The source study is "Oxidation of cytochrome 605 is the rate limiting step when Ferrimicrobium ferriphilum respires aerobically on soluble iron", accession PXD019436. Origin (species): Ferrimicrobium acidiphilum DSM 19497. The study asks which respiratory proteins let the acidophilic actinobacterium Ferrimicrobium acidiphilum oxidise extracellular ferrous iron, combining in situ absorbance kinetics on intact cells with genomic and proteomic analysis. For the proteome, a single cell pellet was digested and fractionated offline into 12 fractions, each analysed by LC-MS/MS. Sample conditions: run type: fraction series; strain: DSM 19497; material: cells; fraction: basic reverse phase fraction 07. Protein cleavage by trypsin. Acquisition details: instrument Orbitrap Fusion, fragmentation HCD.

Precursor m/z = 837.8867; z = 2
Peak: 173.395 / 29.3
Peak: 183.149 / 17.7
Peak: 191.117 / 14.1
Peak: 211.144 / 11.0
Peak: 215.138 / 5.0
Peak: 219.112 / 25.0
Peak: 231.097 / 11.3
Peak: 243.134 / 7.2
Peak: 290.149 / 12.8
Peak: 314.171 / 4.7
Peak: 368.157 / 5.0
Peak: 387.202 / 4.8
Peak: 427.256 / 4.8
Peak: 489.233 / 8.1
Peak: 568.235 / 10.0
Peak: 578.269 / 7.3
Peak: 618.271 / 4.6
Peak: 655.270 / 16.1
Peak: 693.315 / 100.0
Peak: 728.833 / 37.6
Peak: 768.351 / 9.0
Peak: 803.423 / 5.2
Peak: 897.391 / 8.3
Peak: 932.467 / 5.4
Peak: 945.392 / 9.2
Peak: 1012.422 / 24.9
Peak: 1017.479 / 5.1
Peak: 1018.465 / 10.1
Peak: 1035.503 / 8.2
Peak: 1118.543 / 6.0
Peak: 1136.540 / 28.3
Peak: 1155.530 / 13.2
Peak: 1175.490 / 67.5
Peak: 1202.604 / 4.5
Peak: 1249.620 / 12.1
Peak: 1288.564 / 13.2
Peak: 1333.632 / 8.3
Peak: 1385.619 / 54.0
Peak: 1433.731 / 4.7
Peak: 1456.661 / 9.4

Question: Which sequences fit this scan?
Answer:
1. AFAPIYDELSAEHPD	99%

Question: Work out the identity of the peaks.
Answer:
183.149	int PI-CO
191.117	a2
211.144	int PI
215.138	int EL-CO
219.112	b2
231.097	y2
243.134	int EL
290.149	b3
368.157	y3
387.202	b4
489.233	int PIYD
568.235	y5
655.270	y6
693.315	y12 2+
728.833	y13 2+
768.351	y7
897.391	y8
1012.422	y9
1175.490	y10
1288.564	y11
1385.619	y12
1456.661	y13

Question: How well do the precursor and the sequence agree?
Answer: The calculated m/z is 837.8859, so the error is +0.9 ppm.

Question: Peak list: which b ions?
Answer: b2, b3 and b4.

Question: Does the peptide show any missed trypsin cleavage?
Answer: Zero.

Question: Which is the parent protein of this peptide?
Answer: Thioredoxin (trxC, A0A0D8FYM1), residues 35 to 49.